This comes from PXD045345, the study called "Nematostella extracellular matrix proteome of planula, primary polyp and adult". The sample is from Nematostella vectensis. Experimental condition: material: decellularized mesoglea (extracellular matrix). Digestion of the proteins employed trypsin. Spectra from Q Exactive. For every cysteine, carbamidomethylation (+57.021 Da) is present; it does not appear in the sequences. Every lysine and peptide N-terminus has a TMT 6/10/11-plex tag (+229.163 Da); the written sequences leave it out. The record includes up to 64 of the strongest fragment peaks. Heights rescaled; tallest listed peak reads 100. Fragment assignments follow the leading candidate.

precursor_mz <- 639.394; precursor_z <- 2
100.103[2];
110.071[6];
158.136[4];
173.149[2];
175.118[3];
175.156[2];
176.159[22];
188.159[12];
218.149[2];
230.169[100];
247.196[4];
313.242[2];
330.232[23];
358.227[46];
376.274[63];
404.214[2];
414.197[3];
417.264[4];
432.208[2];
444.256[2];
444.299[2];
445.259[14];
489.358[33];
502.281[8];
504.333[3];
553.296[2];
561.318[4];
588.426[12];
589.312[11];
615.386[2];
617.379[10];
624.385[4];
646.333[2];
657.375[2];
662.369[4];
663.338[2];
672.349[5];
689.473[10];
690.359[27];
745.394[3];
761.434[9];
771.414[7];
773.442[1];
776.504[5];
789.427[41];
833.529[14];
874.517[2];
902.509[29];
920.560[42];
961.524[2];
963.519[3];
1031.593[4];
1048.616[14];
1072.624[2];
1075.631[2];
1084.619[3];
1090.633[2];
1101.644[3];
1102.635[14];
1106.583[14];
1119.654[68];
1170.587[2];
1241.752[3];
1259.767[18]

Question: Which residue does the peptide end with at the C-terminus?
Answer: K = lysine.

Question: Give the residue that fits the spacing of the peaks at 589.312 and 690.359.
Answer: The observed gap, 101.047, agrees with the residue mass of threonine (T), 101.048.

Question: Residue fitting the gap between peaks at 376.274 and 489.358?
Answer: The gap comes to 113.084. The residue that fits is leucine or isoleucine (L/I), residue mass 113.084.

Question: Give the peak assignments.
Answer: 376.274 y1, 489.358 y2, 588.426 y3, 689.473 y4, 776.504 y5, 833.529 y6, 417.264 y6++, 920.560 y7, 358.227 b1, 445.259 b2, 502.281 b3, 589.312 b4, 690.359 b5, 789.427 b6, 902.509 b7, 672.349 b5-H2O, 771.414 b6-H2O, 330.232 a1, 561.318 a4, 662.369 a5, 761.434 a6, 874.517 a7, 230.169 cleaved tag

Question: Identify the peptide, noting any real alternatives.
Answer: QSGSTVIK
Conf.: near certain

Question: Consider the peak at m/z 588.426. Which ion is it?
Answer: mz=588.426; ion=y3; description=the last 3 residues (VIK), charge 1+